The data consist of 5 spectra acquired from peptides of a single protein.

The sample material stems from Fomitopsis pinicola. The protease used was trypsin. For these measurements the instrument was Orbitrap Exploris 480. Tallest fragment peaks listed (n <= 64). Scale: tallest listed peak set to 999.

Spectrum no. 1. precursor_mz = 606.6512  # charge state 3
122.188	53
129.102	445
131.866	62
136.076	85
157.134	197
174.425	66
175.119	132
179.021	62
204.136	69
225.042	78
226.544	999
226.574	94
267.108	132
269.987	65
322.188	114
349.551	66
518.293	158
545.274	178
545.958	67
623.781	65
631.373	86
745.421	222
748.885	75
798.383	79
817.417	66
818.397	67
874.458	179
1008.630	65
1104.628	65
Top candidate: ALHETYTKENLETLR
Chance of being right: 99%
Assignments: y1 = 175.119; y4 = 518.293; y5 = 631.373; y6 = 745.421; y7 = 874.458; y12²⁺ = 748.885; y13²⁺ = 817.417; y13³⁺ = 545.274; b3 = 322.188; b7-H2O = 798.383; a2 = 157.134; imm. Y = 136.076

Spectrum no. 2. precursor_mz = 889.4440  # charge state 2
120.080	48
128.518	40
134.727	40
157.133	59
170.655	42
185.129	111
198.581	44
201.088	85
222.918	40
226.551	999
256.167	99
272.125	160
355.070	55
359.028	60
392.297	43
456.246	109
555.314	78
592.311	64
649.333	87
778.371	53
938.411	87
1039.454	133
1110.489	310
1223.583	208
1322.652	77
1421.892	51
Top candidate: ALAEAVIATC[Carbamidomethyl]EGPSNFK
Chance of being right: 99%
Assignments: y5 = 592.311; y6 = 649.333; y7 = 778.371; y8 = 938.411; y9 = 1039.454; y10 = 1110.489; y11 = 1223.583; y12 = 1322.652; b2 = 185.129; b3 = 256.167; b5 = 456.246; b6 = 555.314; a2 = 157.133; AE internal = 201.088; AEA internal = 272.125; imm. F = 120.080

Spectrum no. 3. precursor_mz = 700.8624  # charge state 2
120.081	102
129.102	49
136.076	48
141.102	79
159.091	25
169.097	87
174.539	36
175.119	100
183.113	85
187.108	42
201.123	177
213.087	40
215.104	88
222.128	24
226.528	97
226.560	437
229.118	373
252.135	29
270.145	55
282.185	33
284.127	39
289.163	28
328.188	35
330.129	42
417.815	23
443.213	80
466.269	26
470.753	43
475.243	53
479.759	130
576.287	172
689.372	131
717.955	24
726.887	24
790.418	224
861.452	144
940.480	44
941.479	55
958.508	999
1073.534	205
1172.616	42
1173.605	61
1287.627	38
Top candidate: LDVDPATITWNR
Chance of being right: 99%
Assignments: y1 = 175.119; y2 = 289.163; y3 = 475.243; y4 = 576.287; y5 = 689.372; y6 = 790.418; y7 = 861.452; y8 = 958.508; y8²⁺ = 479.759; y9 = 1073.534; y10 = 1172.616; y11 = 1287.627; b2 = 229.118; b3 = 328.188; b4 = 443.213; y8-NH3 = 941.479; y8-H2O²⁺ = 470.753; a2 = 201.123; PA-CO internal = 141.102; PA internal = 169.097; DV-CO internal = 187.108; DP internal = 213.087; DV internal = 215.104; PAT-H2O internal = 252.135; PAT internal = 270.145; DVD internal = 330.129; imm. W = 159.091

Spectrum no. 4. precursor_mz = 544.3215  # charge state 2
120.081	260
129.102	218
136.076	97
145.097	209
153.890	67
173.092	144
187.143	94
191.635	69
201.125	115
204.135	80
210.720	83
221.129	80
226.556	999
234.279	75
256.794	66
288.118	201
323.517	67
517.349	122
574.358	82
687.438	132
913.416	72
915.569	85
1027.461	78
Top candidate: TADILVSAIGK
Chance of being right: 99%
Assignments: y2 = 204.135; y6 = 574.358; y7 = 687.438; y9 = 915.569; b2 = 173.092; b3 = 288.118; y1-H2O = 129.102; a2 = 145.097

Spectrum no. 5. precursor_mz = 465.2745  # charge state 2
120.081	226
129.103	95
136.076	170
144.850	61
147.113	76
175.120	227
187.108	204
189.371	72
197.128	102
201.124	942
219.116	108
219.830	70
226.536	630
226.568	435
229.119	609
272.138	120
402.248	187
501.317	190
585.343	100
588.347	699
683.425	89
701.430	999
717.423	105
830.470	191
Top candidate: VELSVLNR
Chance of being right: 99%
Assignments: y1 = 175.120; y3 = 402.248; y4 = 501.317; y5 = 588.347; y6 = 701.430; y7 = 830.470; b2 = 229.119; y2-NH3 = 272.138; y6-H2O = 683.425; a2 = 201.124; SV internal = 187.108

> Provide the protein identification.
C-1-tetrahydrofolate synthase, cytoplasmic (FOMPIDRAFT_1126251, S8DZW3, Fomitopsis schrenkii).

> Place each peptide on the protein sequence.
TADILVSAIGK (213-223), VELSVLNR (358-365), LDVDPATITWNR (524-535), ALHETYTKENLETLR (729-743), ALAEAVIATCEGPSNFK (808-824).

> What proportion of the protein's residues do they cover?
covered=63; length=946 residues; coverage=7%